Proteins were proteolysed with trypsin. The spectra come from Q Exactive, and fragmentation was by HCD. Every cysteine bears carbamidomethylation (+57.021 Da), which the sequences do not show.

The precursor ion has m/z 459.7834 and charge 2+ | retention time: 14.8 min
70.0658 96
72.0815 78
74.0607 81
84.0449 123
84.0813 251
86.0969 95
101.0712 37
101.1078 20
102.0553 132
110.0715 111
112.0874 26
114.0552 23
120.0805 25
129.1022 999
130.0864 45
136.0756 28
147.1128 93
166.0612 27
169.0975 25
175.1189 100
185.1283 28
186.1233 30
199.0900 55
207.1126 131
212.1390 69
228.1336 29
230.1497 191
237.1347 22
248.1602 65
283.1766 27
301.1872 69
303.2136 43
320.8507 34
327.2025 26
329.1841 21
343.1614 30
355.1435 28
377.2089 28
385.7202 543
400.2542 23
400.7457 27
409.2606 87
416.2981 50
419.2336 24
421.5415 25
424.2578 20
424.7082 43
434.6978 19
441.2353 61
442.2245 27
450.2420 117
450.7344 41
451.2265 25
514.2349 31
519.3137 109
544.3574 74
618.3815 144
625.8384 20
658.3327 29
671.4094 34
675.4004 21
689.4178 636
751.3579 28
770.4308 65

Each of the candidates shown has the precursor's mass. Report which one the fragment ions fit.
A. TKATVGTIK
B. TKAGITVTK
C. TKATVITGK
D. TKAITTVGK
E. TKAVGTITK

E (TKAVGTITK). Series b and y, matched ions: 6 for A, 8 for B, 6 for C, 6 for D and 10 for E.

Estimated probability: 99%
Assigned peaks: 129.1022 -> y1-H2O, 689.4178 -> y7, 84.0813 -> immonium K-NH3, 230.1497 -> b2, 618.3815 -> y6, 519.3137 -> y5, 86.0969 -> immonium L/I, 147.1128 -> y1, 409.2606 -> y8^2, 74.0607 -> a1, 72.0815 -> immonium V, 212.1390 -> b2-H2O, 301.1872 -> b3, 248.1602 -> y2, 130.0864 -> y1-NH3, 671.4094 -> b7, 228.1336 -> internal-AVG, 400.7457 -> y8-NH3^2, 283.1766 -> b3-H2O, 327.2025 -> b7-H2O^2, 400.2542 -> b4, 329.1841 -> internal-AVGT, 101.1078 -> immonium K